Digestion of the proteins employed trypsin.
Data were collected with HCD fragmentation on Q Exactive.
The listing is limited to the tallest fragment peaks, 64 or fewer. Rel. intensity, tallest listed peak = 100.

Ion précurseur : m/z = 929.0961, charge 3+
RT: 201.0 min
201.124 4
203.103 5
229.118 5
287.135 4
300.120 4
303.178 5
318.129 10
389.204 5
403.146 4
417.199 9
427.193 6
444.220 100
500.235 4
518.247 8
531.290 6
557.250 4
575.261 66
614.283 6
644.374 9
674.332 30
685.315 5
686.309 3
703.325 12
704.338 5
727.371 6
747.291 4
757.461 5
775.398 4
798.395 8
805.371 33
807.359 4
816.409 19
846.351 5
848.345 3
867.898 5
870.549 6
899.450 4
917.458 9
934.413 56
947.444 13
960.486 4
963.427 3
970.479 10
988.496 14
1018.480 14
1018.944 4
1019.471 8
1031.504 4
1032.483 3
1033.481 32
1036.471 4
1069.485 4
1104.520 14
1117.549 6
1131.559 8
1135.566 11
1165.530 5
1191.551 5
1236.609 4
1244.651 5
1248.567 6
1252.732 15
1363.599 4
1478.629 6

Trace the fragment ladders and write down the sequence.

Precursor (3+) at m/z 929.0961: neutral mass 2784.266 Da.

y ladder (C-terminus first), start = water + proton (19.018):
y(n) 444.220: +425.202 = a stretch of undetermined residues
y(n) 674.332: +230.112 = a gap that fits M + V (order open)
y(n) 805.371: +131.039 = M
y(n) 934.413: +129.042 = E
y(n) 1033.481: +99.068 = V
y(n) 1104.520: +71.039 = A
y(n) 1191.551: +87.031 = S
y(n) 1248.567: +57.016 = G
y(n) 1363.599: +115.032 = D
y(n) 1478.629: +115.030 = D
Interval from the last y ion to the full peptide (MH+): 1306.64 = a stretch of undetermined residues

The b series is read from the N-terminus and starts from a proton (1.007):
b2 203.103: +202.096 = a gap that fits A + M, or T + T (order open)
b3 318.129: +115.026 = D
b4 417.199: +99.070 = V
b5 518.247: +101.048 = T
b7 703.325: +185.078 = a gap that fits A + N, or G + Q (order open)
b8 816.409: +113.084 = L/I
b9 917.458: +101.049 = T
b10 988.496: +71.038 = A
b11 1135.566: +147.070 = F
b12 1236.609: +101.043 = T

Between the cleavages of b 1236.609 and y 1478.629, by the precursor mass: 71.04 = A

Putting the steps together: <gap 202.096>DVT<gap 185.078>LTAFTADDGSAVEM<gap 230.112><gap 425.202>. This is not a full sequence. I and L are not distinguished.

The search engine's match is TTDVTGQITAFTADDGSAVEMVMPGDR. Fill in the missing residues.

TT weighs 202.095, for the gap of 202.096.
GQ weighs 185.080, for the gap of 185.078.
VM weighs 230.109, for the gap of 230.112.
PGDR weighs 425.202, for the gap of 425.202.
Total: 2784.258 Da calculated, 2784.266 Da from the precursor.

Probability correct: 0.99
Peak assignments: 201.12 (int(VT)), 203.10 (b2), 229.12 (int(VE)), 287.14 (int(TGQ)), 300.12 (b3-H2O), 318.13 (b3), 389.20 (a4), 403.15 (int(TADD)), 417.20 (b4), 427.19 (y4-NH3), 444.22 (y4), 500.24 (b5-H2O), 518.25 (b5), 674.33 (y6), 685.32 (b7-H2O), 703.33 (b7), 798.40 (b8-H2O), 805.37 (y7), 816.41 (b8), 899.45 (b9-H2O), 917.46 (b9), 934.41 (y8), 970.48 (b10-H2O), 988.50 (b10), 1033.48 (y9), 1104.52 (y10), 1117.55 (b11-H2O), 1135.57 (b11), 1191.55 (y11), 1236.61 (b12), 1248.57 (y12), 1363.60 (y13), 1478.63 (y14)